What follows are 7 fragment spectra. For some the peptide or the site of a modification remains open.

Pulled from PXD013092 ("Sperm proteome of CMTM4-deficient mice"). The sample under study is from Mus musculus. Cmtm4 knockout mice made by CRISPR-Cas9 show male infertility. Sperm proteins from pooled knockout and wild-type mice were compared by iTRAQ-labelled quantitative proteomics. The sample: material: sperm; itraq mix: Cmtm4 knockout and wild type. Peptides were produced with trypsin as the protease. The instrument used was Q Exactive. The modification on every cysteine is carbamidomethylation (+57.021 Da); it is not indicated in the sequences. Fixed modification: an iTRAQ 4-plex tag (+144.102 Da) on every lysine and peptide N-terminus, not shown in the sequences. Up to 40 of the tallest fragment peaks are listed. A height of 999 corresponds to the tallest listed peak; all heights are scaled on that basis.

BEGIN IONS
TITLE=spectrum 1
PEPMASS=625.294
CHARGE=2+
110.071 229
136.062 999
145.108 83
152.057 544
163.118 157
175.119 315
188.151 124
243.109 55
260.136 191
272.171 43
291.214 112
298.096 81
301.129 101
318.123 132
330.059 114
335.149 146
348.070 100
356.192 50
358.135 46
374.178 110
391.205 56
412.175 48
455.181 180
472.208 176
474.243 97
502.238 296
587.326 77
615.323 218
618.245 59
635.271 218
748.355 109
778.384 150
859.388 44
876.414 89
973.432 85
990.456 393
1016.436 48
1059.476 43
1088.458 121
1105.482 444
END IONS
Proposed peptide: N[+0.9840]NQLYHCR
P(correct): 0.99
Modified residues: deamidation on N1; Cleavages seen: 7 of 7; Organism: Mus musculus
Ions assigned: 110.071 Imm-H | 145.108 tag ion | 175.119 y1 | 243.109 int(NQ) | 260.136 b1 | 298.096 int(HC) | 301.129 int(YH) | 318.123 y2-NH3 | 335.149 y2 | 356.192 int(NQL) | 374.178 b2 | 455.181 y3-NH3 | 472.208 y3 | 474.243 a3 | 502.238 b3 | 587.326 a4 | 615.323 b4 | 618.245 y4-NH3 | 635.271 y4 | 748.355 y5 | 778.384 b5 | 859.388 y6-NH3 | 876.414 y6 | 973.432 y7-NH3 | 990.456 y7

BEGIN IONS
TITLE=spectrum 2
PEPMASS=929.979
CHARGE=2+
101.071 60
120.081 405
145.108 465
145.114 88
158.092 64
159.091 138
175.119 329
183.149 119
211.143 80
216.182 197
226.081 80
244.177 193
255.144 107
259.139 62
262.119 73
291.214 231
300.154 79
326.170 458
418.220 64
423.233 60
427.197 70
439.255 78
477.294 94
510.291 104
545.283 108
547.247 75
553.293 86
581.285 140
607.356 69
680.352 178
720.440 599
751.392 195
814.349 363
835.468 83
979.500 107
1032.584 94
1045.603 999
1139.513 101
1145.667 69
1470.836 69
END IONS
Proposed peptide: VWDN[-17.0265]GDPLDIALFTR
P(correct): 0.70
Ions assigned: 120.081 Imm-F | 145.108 tag ion | 158.092 y1-NH3 | 159.091 Imm-W | 175.119 y1 | 183.149 int(PL-CO) | 211.143 int(PL) | 216.182 a1 | 244.177 b1 | 259.139 y2-NH3 | 300.154 int(DIA) | 326.170 int(DPL) | 423.233 y3 | 439.255 int(PLDI) | 510.291 int(PLDIA) | 545.283 b3 | 607.356 y5 | 720.440 y6 | 814.349 b6 | 835.468 y7 | 1045.603 y9 | 1139.513 b9

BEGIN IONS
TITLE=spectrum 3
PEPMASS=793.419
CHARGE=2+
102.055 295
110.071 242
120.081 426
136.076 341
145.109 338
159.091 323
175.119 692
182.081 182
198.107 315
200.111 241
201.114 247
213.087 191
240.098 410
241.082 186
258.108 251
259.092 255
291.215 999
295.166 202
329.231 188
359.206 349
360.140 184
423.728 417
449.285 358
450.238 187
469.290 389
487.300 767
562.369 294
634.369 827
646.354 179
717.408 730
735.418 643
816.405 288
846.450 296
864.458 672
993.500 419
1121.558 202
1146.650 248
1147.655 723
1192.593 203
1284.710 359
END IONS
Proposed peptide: LASAFTEEQAVLY
P(correct): 0.99
Modified residues: only the fixed ones; Cleavages seen: 10 of 12; Organism: Mus musculus
Ions assigned: 102.055 Imm-E | 120.081 Imm-F | 136.076 Imm-Y | 145.109 tag ion | 182.081 y1 | 240.098 int(EQ-H2O) | 241.082 int(EE-H2O) | 258.108 int(EQ) | 259.092 int(EE) | 295.166 y2 | 329.231 b2 | 360.140 int(TEE) | 469.290 b4-H2O | 487.300 b4 | 634.369 b5 | 717.408 b6-H2O | 735.418 b6 | 846.450 b7-H2O | 864.458 b7 | 993.500 b8 | 1121.558 b9 | 1192.593 b10

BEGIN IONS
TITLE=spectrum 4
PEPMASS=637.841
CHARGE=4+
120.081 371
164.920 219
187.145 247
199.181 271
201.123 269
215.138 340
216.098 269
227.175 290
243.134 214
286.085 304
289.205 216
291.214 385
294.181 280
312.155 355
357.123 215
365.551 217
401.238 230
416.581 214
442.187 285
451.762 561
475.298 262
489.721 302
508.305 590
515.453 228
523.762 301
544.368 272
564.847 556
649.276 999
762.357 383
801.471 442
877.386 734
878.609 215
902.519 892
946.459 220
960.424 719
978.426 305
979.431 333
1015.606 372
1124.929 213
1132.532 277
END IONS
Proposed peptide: QTCDLDTLESLLLTAADRPK
P(correct): 0.99
Modified residues: only the fixed ones; Cleavages seen: 10 of 19; Organism: Mus musculus
Ions assigned: 187.145 int(TL-CO) | 199.181 int(LL-CO) | 201.123 int(SL) | 215.138 int(TL) | 227.175 int(LL) | 243.134 int(LE) | 291.214 y1 | 401.238 y6^2+ | 451.762 y7^2+ | 508.305 y8^2+ | 544.368 y3 | 564.847 y9^2+ | 649.276 b4 | 762.357 b5 | 801.471 y6 | 877.386 b6 | 902.519 y7 | 960.424 b7-H2O | 978.426 b7 | 979.431 b7 M+1 | 1015.606 y8

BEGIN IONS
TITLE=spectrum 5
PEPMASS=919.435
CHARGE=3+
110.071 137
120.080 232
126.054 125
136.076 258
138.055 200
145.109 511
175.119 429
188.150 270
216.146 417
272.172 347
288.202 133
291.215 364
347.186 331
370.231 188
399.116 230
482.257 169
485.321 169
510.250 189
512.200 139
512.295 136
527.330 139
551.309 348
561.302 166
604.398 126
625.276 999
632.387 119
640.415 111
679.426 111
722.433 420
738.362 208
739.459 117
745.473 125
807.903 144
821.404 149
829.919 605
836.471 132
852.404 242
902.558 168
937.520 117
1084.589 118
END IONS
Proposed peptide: AMYDLNMN[+0.9840]GPSNSDFTNPLTRPR
P(correct): 0.90
Modified residues: deamidation on N8; Cleavages seen: 11 of 22; Organism: Mus musculus
Ions assigned: 120.080 Imm-F | 136.076 Imm-Y | 145.109 tag ion | 175.119 y1 | 188.150 a1 | 216.146 b1 | 272.172 y2 | 347.186 b2 | 370.231 y6^2+ | 482.257 a3 | 510.250 b3 | 512.295 y4-NH3 | 551.309 y9^2+ | 625.276 b4 | 722.433 y6-NH3 | 738.362 b5 | 739.459 y6 | 821.404 y15-NH3^2+ | 829.919 y15^2+ | 836.471 y7-NH3 | 852.404 b6 | 937.520 y8-NH3 | 1084.589 y9-NH3

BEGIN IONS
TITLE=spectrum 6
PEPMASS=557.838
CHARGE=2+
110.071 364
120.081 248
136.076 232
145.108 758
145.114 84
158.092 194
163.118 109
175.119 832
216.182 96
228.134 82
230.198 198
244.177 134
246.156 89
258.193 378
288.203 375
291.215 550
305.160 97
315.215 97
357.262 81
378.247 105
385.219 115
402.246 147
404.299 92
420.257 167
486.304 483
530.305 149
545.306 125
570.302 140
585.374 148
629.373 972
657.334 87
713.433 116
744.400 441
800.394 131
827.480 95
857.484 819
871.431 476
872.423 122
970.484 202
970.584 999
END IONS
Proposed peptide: LLDVQNIR
P(correct): 0.99
Modified residues: only the fixed ones; Cleavages seen: 7 of 7; Organism: Mus musculus
Ions assigned: 145.108 tag ion | 158.092 y1-NH3 | 175.119 y1 | 228.134 int(VQ) | 230.198 a1 | 258.193 b1 | 288.203 y2 | 385.219 y3-NH3 | 402.246 y3 | 486.304 b3 | 530.305 y4 | 585.374 b4 | 629.373 y5 | 713.433 b5 | 744.400 y6 | 827.480 b6 | 857.484 y7

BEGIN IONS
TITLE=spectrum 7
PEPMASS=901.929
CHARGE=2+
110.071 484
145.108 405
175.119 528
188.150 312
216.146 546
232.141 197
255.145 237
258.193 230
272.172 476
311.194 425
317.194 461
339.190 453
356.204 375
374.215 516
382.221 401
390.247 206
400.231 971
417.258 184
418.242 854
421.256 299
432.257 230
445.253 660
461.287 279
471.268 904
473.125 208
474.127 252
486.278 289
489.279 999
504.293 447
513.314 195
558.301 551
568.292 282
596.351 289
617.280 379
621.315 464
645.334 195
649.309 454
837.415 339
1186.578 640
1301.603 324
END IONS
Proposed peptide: GHYN[+0.9840]NVSCAVFHPR
P(correct): 0.85
Modified residues: deamidation on N4; Cleavages seen: 5 of 13; Organism: Mus musculus
Ions assigned: 110.071 Imm-H | 145.108 tag ion | 175.119 y1 | 255.145 y2-NH3 | 272.172 y2 | 311.194 a2 | 339.190 b2 | 617.280 b4 | 1186.578 y10 | 1301.603 y11